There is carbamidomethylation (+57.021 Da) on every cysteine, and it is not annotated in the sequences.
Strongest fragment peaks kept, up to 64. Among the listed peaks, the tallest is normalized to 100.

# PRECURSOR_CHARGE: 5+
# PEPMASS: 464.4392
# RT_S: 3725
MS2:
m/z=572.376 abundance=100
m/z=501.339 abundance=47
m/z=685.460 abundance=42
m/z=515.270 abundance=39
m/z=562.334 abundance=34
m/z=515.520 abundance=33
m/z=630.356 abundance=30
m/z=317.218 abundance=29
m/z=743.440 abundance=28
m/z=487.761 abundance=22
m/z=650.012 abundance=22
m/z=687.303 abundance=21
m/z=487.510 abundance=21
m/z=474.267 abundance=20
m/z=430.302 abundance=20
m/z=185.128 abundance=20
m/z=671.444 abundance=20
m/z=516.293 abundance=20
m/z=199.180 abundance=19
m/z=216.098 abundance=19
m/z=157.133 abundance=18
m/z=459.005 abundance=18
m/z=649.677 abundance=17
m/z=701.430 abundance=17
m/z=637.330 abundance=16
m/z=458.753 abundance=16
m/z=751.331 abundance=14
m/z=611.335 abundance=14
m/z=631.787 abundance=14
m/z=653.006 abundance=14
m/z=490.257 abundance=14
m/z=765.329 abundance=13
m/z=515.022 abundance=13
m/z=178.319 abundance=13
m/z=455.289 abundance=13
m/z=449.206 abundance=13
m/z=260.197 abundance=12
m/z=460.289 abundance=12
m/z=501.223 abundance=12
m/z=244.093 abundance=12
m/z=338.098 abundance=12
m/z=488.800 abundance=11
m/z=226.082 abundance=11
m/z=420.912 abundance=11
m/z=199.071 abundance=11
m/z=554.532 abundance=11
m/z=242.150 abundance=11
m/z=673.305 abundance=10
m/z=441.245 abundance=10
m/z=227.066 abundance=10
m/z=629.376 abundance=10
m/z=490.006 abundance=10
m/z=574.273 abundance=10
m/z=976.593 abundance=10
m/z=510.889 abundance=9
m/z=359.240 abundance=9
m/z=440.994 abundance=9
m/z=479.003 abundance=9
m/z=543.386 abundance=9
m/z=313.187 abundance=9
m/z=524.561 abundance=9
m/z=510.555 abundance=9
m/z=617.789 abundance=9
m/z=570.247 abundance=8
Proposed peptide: NEQDAGRDTAHFGPHLAALGLK (prob. 99%)
Modified residues: none; Chemical formula: C100H156N32O32; Intensity explained: 40%; Bond coverage: 13 of 21; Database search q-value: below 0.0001; Observed mass: 2317.160 Da; Stretches of unproven order: N1-E2, A5-A10, P14-H15, L21-K22
Peak labels: 260.197: y(2), 317.218: y(3), 430.302: y(4), 501.339: y(5), 572.376: y(6), 685.460: y(7), 460.289: y(9)++, 976.593: y(10), 488.800: y(10)++, 562.334: y(11)++, 420.912: y(12)+++, 611.335: y(18)+++, 649.677: y(19)+++, 244.093: b(2), 226.082: b(2)-H2O, 227.066: b(2)-NH3, 216.098: a(2), 242.150: int ALG, 313.187: int AALG, 650.012: y(19)+++ 13C

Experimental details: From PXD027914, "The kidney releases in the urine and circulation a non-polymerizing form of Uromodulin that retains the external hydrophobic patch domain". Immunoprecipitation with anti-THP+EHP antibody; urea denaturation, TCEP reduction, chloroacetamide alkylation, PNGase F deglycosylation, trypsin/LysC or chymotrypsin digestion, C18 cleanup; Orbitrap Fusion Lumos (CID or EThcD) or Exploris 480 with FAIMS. Experimental condition: organism: Homo sapiens; method: Orbitrap Fusion Lumos, trypsin digest, EThcD. enzyme=trypsin. Peptides were fragmented with HCD.